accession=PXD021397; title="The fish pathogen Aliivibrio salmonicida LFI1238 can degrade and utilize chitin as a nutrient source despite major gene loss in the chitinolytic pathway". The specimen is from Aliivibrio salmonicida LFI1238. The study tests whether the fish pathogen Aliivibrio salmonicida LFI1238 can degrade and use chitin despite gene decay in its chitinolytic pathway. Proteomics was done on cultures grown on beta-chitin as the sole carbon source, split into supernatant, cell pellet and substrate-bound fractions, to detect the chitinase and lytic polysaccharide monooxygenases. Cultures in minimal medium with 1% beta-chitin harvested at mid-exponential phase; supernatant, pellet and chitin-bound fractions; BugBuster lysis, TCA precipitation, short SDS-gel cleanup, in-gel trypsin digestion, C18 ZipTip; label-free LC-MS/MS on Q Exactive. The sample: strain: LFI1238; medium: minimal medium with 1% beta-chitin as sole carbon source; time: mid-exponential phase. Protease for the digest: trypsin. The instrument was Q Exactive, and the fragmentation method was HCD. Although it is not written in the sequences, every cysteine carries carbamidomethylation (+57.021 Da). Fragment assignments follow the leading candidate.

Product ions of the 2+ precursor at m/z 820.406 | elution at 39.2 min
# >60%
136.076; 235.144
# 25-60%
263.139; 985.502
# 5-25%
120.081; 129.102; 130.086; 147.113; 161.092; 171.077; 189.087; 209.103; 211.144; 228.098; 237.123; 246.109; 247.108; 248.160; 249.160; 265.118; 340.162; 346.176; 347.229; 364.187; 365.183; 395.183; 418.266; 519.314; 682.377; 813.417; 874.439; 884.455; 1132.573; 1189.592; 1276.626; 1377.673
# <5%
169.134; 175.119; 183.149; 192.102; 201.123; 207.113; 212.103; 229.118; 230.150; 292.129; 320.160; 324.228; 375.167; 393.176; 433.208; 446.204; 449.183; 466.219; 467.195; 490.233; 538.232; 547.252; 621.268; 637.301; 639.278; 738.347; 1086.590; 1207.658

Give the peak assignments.
y1+ +K 147.113
y2+ +T 248.160
y3+ +V 347.229
y4+ +A 418.266
y5+ +T 519.314
y6+ +Y 682.377
y7+ +M 813.417
y8+ +A 884.455
y9+ +T 985.502
y10+ +F 1132.573
y11+ +G 1189.592
y12+ +S 1276.626
y13+ +T 1377.673
b2+ +VY 263.139
b3+ +T 364.187
y1-H2O+ 129.102
y1-NH3+ 130.086
y2-H2O+ 230.150
b3-H2O+ 346.176
b4-H2O+ 433.208
b5-H2O+ 490.233
b6-H2O+ 637.301
b7-H2O+ 738.347
a2+ 235.144
int. TS-CO 161.092
int. TS-H2O 171.077
int. TS 189.087
int. VT 201.123
int. TSG-H2O 228.098
int. YT-CO 237.123
int. TSG 246.109
int. YT-H2O 247.108
int. YT 265.118
int. SGF 292.129
int. FTA 320.160
int. TSGF 393.176
int. TAMY 467.195
immonium F 120.081
immonium Y 136.076

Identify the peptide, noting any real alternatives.
VYTSGFTAMYTAVTK
Probability: 99%
Could also be: none in contention

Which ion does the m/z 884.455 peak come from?
mz=884.455; ion=y8+; description=the last 8 residues (AMYTAVTK), charge 1+

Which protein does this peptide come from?
Glutathione reductase (gor, B6EP79), residues 371 to 385.

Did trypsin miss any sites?
None present.

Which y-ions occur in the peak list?
y1, y2, y3, y4, y5, y6, y7, y8, y9, y10, y11, y12 and y13.